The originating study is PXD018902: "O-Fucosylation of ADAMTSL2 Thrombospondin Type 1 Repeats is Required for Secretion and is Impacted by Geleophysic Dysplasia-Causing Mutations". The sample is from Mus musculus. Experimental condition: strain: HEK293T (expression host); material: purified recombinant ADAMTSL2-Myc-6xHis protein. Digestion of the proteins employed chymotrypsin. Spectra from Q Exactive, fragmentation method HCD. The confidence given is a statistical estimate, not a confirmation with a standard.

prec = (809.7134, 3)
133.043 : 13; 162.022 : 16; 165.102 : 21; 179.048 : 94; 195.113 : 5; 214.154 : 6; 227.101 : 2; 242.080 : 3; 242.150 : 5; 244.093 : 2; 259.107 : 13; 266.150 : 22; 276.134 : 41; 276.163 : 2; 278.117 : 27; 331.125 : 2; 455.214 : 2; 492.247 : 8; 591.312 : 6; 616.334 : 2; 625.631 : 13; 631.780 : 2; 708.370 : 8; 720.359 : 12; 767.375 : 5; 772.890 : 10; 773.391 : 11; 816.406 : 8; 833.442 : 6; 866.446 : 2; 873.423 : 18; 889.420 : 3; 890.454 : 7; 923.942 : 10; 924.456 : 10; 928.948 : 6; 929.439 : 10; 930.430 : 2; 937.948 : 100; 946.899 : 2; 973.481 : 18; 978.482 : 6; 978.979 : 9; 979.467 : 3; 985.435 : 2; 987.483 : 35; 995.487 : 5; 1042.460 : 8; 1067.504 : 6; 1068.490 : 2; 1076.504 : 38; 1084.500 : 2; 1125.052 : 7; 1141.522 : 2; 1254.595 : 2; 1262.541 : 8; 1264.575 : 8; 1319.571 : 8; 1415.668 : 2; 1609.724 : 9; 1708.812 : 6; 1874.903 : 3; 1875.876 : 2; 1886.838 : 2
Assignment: FQPPAPEVELGPSRGQESNEVC[+57.0215] (prob. 90%)
PTMs: carbamidomethylation on C22
Molecular formula: C103H159N29O37S
Error: +0.5 ppm
Intensity explained: 46%
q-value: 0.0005
Protein match: ADAMTS-like protein 2 (Adamtsl2, Q7TSK7)
Location: 393-414
Neutral mass: 2426.118 Da
Specificity: one end was not made by the enzyme
Fragment matches:
immonium C(cam)	133.043
y1	179.048
b2-17	259.107
int. PPA	266.150
b2	276.134
y2	278.117
int. ESN	331.125
int. PEVE	455.214
int. PPAPE	492.247
int. PPAPEV	591.312
y11^2+	631.780
b7	767.375
b15-18^2+	772.890
b15-17^2+	773.391
b8	866.446
y18^2+	979.467
b9	995.487
y20-18^2+	1067.504
y20^2+	1076.504
b21^2+	1125.052
y11	1262.541
y12	1319.571
y17	1886.838